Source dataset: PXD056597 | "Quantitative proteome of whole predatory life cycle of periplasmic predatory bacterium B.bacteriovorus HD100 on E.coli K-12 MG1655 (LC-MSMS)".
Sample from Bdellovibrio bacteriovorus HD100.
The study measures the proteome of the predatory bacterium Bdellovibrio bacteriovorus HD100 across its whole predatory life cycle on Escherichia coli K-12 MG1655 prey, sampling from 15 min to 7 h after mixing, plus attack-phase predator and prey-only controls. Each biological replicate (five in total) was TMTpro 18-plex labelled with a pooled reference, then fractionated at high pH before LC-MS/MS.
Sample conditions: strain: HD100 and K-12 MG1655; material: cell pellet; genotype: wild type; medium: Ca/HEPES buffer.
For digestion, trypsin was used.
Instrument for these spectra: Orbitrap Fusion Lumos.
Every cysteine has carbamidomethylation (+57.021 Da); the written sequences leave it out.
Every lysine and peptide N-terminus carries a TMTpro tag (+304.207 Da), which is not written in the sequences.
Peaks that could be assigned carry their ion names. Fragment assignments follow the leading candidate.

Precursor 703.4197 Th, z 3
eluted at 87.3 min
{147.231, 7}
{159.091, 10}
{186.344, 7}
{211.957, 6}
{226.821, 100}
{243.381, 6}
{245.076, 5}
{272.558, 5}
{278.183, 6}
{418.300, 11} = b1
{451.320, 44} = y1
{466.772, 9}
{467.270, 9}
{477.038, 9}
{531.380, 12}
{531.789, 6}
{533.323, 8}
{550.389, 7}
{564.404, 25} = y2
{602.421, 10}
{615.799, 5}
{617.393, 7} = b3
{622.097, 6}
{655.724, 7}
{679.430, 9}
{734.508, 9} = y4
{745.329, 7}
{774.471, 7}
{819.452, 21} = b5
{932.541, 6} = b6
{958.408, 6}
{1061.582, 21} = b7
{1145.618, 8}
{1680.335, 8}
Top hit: LQASDLELAEGILK
Confidence: 0.50
Alternative assignments: LQASDLEIAEGILK [0.50]
The sequence fits with Ile and with Leu.
Measured neutral mass: 2107.237 Da